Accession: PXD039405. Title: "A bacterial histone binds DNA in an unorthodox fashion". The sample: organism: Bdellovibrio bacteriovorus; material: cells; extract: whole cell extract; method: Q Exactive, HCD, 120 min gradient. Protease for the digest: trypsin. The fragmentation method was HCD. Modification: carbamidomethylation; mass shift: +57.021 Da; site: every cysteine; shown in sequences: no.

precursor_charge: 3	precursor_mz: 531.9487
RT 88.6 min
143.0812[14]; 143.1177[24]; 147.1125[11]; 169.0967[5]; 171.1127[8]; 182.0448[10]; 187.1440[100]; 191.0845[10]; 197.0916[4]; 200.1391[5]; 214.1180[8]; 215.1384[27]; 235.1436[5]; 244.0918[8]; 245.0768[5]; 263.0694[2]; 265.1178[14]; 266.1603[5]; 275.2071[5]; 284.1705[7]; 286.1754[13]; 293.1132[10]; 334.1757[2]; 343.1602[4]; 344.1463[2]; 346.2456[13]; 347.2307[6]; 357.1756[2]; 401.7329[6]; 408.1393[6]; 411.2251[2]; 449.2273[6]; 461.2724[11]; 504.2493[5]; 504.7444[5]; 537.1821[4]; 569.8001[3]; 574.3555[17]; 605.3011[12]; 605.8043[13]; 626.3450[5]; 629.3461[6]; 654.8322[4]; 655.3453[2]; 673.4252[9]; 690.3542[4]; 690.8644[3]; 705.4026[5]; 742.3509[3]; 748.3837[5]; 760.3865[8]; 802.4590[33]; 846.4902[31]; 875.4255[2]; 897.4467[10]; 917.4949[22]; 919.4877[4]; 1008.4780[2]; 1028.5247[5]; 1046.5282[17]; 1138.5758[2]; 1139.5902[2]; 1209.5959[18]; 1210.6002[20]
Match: TLAVYEDEVLDAKK (confident)
Molecular formula: C71H116N16O25
Calculated monoisotopic mass: 1592.8298 Da
Share of listed intensity explained: 68%
Bonds covered: 12 of 13
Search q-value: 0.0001
Organism: Bdellovibrio bacteriovorus
Stretches of unproven order: T1-L2
Peaks accounted for: 147.1125 = y1; 275.2071 = y2; 346.2456 = y3; 461.2724 = y4; 574.3555 = y5; 673.4252 = y6; 802.4590 = y7; 401.7329 = y7(2+); 917.4949 = y8; 1046.5282 = y9; 1209.5959 = y10; 605.3011 = y10(2+); 654.8322 = y11(2+); 690.3542 = y12(2+); 215.1384 = b2; 286.1754 = b3; 1028.5247 = y9-18; 187.1440 = a2; 143.1177 = int(AV-28); 171.1127 = int(AV); 200.1391 = int(AK); 245.0768 = int(ED); 265.1178 = int(YE-28); 293.1132 = int(YE); 334.1757 = int(AVY); 344.1463 = int(DEV); 408.1393 = int(YED); 537.1821 = int(YEDE); 605.8043 = y10(2+) 13C; 1210.6002 = y10 13C